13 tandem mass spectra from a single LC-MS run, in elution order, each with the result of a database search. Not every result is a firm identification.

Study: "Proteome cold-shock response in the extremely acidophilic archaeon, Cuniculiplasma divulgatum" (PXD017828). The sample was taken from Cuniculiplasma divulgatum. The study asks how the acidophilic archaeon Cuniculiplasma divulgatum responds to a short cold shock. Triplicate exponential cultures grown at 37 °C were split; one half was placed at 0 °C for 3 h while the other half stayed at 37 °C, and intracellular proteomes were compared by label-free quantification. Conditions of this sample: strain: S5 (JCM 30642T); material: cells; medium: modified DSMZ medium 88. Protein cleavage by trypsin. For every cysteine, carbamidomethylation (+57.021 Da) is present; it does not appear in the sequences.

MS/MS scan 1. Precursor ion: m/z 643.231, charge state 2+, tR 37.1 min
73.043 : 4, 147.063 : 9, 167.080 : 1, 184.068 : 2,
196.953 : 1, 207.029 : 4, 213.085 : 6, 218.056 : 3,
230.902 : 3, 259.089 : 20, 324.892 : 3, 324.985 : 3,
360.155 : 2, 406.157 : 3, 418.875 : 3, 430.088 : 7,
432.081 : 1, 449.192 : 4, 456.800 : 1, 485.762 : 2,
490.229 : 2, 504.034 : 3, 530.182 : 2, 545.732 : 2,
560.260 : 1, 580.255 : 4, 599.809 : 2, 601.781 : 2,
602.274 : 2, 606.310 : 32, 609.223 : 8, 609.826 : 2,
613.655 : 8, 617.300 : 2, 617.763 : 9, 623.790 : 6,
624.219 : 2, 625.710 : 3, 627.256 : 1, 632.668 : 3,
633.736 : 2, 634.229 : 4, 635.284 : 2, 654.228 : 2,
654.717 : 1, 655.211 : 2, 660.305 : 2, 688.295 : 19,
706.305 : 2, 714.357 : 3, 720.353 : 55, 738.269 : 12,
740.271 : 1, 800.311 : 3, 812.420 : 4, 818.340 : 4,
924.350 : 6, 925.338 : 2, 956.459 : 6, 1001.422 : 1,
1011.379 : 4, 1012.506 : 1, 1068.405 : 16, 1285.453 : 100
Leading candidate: GCGSWECGCGR, 0.90
Modifications: only the fixed ones | Elemental formula: C48H72N18O18S3 | Backbone bonds with an ion: 6 of 10 | Precursor neutral mass: 1284.447 Da
Annotated peaks: [(218.056, "b2"), (449.192, "y4"), (530.182, "b5-H2O"), (609.223, "y5"), (634.229, "p-H2O++"), (738.269, "y6"), (924.350, "y7"), (1011.379, "y8"), (1068.405, "y9"), (1285.453, "p")]

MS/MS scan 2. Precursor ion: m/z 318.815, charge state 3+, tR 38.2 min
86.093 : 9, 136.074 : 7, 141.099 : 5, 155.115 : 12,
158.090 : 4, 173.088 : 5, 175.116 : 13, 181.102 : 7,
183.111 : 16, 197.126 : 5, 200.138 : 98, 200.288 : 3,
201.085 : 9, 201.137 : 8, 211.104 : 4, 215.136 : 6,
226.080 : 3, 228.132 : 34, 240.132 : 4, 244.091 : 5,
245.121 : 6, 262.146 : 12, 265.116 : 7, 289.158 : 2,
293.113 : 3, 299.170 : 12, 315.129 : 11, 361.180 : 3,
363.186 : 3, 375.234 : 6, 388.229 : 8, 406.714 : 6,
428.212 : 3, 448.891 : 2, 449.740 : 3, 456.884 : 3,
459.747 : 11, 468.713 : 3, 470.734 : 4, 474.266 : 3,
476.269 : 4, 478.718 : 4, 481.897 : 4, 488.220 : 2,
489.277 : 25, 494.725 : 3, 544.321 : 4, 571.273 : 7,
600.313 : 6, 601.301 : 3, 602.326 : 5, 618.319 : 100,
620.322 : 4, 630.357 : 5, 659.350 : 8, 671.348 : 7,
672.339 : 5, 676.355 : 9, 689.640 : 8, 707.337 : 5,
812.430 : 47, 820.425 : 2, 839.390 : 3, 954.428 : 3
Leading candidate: no confident match
Precursor neutral mass: 953.423 Da

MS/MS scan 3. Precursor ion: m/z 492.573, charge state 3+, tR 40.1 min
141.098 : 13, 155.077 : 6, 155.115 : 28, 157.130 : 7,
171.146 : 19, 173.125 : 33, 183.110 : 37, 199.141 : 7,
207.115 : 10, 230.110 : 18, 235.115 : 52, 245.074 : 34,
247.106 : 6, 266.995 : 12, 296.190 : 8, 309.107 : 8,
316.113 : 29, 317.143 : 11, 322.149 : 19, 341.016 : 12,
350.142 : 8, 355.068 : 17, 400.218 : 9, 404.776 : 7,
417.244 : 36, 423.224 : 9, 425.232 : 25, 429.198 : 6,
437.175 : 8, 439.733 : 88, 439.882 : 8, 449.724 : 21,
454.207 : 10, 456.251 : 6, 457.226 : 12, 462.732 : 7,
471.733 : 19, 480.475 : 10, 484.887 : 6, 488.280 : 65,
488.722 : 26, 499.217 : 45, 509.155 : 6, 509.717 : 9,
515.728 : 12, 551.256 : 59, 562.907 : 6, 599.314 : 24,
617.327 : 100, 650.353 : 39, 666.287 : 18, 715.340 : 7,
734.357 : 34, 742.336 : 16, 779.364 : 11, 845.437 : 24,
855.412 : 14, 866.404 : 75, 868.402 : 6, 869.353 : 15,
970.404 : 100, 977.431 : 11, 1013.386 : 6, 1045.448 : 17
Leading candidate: no reliable match
Precursor neutral mass: 1474.697 Da

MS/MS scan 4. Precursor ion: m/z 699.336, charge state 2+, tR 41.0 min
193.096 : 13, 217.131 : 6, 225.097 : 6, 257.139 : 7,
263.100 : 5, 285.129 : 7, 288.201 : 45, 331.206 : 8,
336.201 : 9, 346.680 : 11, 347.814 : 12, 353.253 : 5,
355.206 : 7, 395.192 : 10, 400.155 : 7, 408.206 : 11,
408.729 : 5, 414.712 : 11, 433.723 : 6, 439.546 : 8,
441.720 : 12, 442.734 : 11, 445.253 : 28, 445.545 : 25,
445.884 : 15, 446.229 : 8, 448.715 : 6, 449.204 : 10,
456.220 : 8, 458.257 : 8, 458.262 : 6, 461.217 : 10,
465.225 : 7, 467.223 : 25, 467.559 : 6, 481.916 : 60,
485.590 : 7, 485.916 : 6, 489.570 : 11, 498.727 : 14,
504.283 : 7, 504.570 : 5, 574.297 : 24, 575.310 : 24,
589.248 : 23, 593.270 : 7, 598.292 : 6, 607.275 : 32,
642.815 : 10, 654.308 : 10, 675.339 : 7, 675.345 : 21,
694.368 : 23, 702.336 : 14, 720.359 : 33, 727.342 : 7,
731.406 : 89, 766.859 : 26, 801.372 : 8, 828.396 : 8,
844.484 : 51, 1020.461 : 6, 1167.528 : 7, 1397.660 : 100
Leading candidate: unknown
Precursor neutral mass: 1396.657 Da

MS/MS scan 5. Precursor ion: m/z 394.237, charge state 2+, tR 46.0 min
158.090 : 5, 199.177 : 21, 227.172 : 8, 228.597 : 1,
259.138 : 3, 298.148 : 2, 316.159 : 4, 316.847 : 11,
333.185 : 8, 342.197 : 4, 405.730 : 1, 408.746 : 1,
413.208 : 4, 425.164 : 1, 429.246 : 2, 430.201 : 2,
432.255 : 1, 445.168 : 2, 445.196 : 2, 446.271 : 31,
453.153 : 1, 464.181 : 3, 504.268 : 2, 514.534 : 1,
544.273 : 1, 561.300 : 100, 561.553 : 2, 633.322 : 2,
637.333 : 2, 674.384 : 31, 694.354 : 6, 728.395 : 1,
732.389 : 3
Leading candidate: LLDIGTR, 0.75
Precursor neutral mass: 786.459 Da
Annotated peaks: [(158.090, "y1-NH3"), (199.177, "a2"), (227.172, "b2"), (259.138, "y2-NH3"), (316.159, "y3-NH3"), (333.185, "y3"), (342.197, "b3"), (429.246, "y4-NH3"), (446.271, "y4"), (544.273, "y5-NH3"), (561.300, "y5"), (674.384, "y6")]

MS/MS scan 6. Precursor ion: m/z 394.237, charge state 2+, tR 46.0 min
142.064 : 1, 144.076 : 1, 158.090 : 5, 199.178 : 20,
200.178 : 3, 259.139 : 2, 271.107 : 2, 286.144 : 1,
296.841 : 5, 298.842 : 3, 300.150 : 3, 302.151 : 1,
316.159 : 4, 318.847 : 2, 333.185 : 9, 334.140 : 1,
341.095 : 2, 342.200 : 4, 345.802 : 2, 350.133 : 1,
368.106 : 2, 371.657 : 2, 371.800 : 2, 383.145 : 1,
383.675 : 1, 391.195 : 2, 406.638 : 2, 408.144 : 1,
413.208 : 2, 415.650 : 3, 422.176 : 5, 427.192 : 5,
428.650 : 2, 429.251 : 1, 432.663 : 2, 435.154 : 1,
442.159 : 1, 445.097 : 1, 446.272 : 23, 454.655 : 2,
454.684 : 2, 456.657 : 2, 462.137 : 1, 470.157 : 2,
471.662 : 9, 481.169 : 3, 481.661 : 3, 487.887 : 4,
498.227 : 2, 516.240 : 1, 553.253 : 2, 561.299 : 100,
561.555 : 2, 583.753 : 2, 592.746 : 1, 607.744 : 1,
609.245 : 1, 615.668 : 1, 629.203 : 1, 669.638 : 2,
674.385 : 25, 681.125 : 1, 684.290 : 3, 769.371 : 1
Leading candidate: LLDIGTR, 0.75
Precursor neutral mass: 786.459 Da
Annotated peaks: [(158.090, "y1-NH3"), (199.178, "a2"), (259.139, "y2-NH3"), (316.159, "y3-NH3"), (333.185, "y3"), (342.200, "b3"), (429.251, "y4-NH3"), (446.272, "y4"), (561.299, "y5"), (674.385, "y6")]

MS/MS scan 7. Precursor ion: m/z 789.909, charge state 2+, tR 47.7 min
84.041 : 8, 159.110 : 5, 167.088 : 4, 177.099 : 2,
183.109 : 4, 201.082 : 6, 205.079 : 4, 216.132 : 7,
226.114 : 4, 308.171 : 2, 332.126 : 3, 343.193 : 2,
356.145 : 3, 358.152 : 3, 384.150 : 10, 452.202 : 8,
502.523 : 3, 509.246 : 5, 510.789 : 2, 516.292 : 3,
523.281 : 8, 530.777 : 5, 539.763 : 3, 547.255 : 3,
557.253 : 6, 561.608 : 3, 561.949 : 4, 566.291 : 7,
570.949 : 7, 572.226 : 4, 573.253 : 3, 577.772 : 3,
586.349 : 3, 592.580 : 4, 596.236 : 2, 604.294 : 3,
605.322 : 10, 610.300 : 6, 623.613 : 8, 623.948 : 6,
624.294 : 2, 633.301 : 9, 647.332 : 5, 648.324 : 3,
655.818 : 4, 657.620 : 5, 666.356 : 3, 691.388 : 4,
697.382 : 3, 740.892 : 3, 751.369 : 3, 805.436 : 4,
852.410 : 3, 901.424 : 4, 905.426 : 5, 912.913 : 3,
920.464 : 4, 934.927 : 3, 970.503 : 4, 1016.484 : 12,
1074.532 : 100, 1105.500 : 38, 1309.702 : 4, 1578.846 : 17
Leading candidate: unknown
Precursor neutral mass: 1577.803 Da

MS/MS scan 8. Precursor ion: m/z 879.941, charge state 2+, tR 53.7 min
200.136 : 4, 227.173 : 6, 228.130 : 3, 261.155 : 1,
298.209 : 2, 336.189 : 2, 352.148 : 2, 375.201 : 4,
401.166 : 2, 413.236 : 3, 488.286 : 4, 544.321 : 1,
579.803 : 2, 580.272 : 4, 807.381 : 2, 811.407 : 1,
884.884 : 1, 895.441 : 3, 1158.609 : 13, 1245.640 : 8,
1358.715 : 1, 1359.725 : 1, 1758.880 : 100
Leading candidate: none found
Precursor neutral mass: 1757.867 Da

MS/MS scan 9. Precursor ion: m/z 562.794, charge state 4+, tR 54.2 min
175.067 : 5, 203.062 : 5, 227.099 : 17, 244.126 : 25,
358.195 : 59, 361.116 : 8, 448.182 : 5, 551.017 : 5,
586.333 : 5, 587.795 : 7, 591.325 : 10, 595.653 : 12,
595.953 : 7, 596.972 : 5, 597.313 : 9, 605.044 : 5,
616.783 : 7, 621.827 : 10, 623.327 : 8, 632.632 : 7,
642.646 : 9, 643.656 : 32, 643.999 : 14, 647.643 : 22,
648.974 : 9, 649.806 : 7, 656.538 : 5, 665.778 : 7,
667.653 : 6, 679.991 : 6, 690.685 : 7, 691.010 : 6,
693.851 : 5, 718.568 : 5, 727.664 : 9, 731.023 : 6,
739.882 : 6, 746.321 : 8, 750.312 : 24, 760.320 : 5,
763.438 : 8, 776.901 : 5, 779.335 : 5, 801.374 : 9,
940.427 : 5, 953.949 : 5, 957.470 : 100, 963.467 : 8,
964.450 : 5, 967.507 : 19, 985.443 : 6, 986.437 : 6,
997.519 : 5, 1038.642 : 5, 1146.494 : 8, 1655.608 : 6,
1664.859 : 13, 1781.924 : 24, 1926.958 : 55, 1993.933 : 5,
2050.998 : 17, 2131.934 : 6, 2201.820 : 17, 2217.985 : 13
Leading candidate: KEHYDSGLIHPESVPAIISR, 0.30
Precursor neutral mass: 2247.147 Da
Annotated peaks: [(760.320, "b6")]

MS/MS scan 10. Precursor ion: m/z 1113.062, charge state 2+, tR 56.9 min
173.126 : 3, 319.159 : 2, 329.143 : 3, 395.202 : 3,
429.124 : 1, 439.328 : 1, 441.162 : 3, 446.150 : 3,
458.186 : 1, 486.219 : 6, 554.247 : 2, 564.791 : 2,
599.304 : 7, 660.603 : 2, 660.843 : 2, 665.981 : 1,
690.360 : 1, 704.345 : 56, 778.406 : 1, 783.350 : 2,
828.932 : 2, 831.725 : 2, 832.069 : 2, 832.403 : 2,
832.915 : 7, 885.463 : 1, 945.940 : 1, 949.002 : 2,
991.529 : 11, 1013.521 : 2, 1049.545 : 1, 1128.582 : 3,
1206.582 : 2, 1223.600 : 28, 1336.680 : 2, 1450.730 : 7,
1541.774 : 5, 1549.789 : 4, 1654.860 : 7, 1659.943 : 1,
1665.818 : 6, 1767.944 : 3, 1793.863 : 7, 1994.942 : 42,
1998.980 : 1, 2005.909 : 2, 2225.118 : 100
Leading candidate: no confident match
Precursor neutral mass: 2224.109 Da

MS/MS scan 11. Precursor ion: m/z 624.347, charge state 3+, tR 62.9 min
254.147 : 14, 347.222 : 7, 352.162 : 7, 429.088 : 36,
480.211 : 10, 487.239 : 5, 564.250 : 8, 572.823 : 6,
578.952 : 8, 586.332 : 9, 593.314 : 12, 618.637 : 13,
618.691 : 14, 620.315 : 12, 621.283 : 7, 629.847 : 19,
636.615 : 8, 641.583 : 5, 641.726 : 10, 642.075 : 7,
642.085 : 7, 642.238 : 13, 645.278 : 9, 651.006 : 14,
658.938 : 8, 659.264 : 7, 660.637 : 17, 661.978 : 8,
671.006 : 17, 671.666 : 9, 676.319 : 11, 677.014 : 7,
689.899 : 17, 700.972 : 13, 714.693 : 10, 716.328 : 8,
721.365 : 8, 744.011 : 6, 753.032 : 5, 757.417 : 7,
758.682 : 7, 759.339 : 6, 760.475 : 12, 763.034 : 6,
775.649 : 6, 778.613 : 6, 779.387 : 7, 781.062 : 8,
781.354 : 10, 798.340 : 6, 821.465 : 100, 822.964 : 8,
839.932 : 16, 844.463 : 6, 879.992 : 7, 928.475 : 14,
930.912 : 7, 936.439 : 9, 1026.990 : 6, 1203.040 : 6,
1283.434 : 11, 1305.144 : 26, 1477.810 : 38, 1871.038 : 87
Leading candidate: INNIQFAILSPDEIRK, 0.60
Precursor neutral mass: 1870.019 Da
Annotated peaks: [(757.417, "y6"), (844.463, "y7"), (1871.038, "p")]

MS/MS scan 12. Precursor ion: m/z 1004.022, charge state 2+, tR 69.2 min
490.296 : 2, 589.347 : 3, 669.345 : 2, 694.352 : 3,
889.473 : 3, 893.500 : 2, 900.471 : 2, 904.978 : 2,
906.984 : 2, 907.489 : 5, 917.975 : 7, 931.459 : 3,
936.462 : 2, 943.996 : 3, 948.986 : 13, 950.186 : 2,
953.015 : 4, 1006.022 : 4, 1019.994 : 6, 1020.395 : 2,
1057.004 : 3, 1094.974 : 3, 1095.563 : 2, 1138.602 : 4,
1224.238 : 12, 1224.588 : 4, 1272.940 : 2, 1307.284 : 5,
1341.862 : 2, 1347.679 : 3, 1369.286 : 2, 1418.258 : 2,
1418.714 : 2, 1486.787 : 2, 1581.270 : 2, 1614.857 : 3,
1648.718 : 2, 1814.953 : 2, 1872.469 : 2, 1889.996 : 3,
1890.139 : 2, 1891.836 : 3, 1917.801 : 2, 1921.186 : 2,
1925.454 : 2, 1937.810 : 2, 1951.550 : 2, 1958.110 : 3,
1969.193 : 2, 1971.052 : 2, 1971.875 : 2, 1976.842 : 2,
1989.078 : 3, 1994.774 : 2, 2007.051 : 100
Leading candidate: NTFILATGASETELLGDVR, 0.60
Precursor neutral mass: 2006.029 Da
Annotated peaks: [(889.473, "b9"), (1347.679, "y13"), (1418.714, "y14"), (1814.953, "b18-H2O"), (2007.051, "p")]

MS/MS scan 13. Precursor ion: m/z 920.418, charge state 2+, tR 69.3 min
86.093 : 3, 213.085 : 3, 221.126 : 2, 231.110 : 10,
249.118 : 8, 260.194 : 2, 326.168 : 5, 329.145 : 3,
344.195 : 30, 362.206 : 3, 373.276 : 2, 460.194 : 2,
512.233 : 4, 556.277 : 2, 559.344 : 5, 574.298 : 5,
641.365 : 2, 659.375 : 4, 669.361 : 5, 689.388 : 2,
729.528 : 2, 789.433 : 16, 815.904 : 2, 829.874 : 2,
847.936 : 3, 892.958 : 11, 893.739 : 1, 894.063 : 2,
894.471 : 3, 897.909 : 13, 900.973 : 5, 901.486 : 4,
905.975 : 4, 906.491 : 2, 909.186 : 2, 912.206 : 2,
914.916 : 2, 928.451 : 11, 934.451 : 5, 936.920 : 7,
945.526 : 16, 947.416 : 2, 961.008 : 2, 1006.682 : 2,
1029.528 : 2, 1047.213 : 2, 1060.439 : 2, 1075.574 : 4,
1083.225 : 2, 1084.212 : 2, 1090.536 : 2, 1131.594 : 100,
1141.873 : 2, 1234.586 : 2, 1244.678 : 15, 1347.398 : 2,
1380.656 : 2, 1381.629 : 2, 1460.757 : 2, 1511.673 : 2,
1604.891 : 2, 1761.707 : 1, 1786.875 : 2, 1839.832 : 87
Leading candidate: EVYANNSREVFYHDP, 0.45
Precursor neutral mass: 1838.821 Da
Annotated peaks: [(213.085, "y2-H2O"), (934.451, "b8"), (1839.832, "p")]